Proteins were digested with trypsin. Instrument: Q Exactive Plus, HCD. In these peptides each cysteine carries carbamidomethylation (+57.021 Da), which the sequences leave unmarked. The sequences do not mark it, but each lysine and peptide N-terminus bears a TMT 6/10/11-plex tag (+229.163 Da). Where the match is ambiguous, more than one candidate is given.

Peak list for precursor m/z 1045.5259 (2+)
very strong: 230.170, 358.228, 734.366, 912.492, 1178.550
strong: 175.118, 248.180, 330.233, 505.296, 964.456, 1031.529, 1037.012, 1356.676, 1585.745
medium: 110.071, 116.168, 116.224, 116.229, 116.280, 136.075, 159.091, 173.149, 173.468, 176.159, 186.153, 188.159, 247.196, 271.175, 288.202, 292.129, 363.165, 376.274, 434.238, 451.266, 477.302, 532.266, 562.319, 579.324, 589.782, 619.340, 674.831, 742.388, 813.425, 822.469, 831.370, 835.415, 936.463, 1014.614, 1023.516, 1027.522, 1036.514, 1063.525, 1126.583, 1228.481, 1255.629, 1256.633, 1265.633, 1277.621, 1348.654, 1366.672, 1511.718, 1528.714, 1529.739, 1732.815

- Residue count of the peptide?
  The peptide is 16 residues long.

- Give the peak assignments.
  136.075  Imm-Y
175.118  y1
230.170  tag ion
271.175  y2-17
288.202  y2
292.129  internal YQ
330.233  a1
358.228  b1
363.165  internal AYQ
434.238  y3-17
451.266  y3
477.302  a2
505.296  b2
562.319  b3
579.324  y4
619.340  b4
734.366  b5
742.388  y5
813.425  y6
835.415  b6
912.492  y7
936.463  a7
964.456  b7
1027.522  y8
1036.514  p-18^2
1037.012  p-17^2
1063.525  b8
1126.583  y9
1178.550  b9
1255.629  y10
1256.633  y10 M+1
1277.621  b10
1348.654  b11
1356.676  y11
1511.718  b12
1528.714  y13
1585.745  y14
1732.815  y15

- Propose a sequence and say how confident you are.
  1. QFGGDTEVDVAYQYLR (confidence 99%)

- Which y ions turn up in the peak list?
  y1, y2, y3, y4, y5, y6, y7, y8, y9, y10, y11, y13, y14 and y15.

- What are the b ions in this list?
  b1, b2, b3, b4, b5, b6, b7, b8, b9, b10, b11 and b12.

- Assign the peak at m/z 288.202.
  The peak at m/z 288.202 is assigned to y2, which represents the last 2 residues (LR), charge 1+.